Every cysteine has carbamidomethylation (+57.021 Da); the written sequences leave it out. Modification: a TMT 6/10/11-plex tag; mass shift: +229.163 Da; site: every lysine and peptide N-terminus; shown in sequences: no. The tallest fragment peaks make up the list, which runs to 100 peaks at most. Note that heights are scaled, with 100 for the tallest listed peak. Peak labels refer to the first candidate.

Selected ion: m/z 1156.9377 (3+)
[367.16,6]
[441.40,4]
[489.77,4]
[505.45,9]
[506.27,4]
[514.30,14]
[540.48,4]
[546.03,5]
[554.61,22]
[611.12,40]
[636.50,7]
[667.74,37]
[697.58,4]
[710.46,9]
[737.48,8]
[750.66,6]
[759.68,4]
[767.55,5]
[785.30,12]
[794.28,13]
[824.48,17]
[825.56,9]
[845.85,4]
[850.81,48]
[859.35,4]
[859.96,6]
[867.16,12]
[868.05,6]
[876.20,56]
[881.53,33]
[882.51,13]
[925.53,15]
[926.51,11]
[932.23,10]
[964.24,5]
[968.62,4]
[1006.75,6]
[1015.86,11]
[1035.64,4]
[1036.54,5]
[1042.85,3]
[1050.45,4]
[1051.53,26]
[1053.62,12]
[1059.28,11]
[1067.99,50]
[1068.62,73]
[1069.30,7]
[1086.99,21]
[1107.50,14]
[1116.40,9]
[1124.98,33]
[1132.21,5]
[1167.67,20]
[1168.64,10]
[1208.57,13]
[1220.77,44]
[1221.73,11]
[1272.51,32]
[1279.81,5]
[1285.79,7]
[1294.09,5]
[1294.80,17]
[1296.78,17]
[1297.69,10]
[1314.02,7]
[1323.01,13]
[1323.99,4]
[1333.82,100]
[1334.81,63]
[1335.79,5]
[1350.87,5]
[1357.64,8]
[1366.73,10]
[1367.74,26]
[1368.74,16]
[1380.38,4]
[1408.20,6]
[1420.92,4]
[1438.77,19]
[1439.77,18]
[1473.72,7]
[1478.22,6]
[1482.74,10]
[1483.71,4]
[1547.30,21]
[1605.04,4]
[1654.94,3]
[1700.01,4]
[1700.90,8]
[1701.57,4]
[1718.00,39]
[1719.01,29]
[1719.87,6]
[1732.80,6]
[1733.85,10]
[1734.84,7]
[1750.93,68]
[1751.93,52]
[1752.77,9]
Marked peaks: 367.16 is b1, 441.40 is b6^2, 505.45 is y2, 506.27 is y2 M+1, 514.30 is b2, 554.61 is b8^2, 611.12 is b9^2, 636.50 is y3, 667.74 is b10^2, 710.46 is b4, 737.48 is y4, 759.68 is b12^2, 767.55 is b5, 824.48 is y5, 825.56 is y5 M+1, 850.81 is b14-18^2, 876.20 is y14^2, 881.53 is b6, 882.51 is b6 M+1, 925.53 is y6, 926.51 is y6 M+1, 1035.64 is y7-18, 1036.54 is y7-17, 1051.53 is b18^2, 1053.62 is y7, 1068.62 is y18^2, 1086.99 is b19^2, 1107.50 is b8, 1124.98 is y19^2, 1167.67 is y8, 1168.64 is y8 M+1, 1208.57 is b21^2, 1220.77 is b9, 1221.73 is b9 M+1, 1272.51 is b22^2, 1285.79 is y22-18^2, 1294.80 is y22^2, 1296.78 is y9, 1297.69 is y9 M+1, 1333.82 is b10, 1334.81 is b10 M+1, 1366.73 is b24^2, 1367.74 is y10, 1368.74 is y10 M+1, 1380.38 is y24^2, 1438.77 is y11, 1439.77 is y11 M+1, 1478.22 is y26^2, 1482.74 is b26^2, 1547.30 is b27^2, 1605.04 is b13, 1654.94 is y13, 1700.01 is b14-18, 1718.00 is b14, 1719.01 is b14 M+1, 1733.85 is y14-18
Putative peptide: HFPVGNPEILPSSLPSQ[Deamidated]AAENQTSTMEK, probability 50% / HFPVGN[Deamidated]PEILPSSLPSQAAENQTSTMEK, probability 35% / something else, probability 15%
Organism: Homo sapiens
Observed mass: 3467.791 Da

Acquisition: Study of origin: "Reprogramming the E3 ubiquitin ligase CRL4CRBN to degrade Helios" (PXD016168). The origin of the sample is Homo sapiens. Experimental condition: run type: fraction series; strain: Jurkat; material: cells; health: T-cell acute lymphoblastic leukemia cell line; time: 4 hours; tmt channels: vehicle (DMSO) x3, ALV1 1 µM, ALV2 1 µM; fraction: 13. Peptides were produced with trypsin as the protease. Instrument used: Orbitrap Fusion Lumos. Fragmentation used: CID. MS2 resolution: low (0.5 m/z tolerance).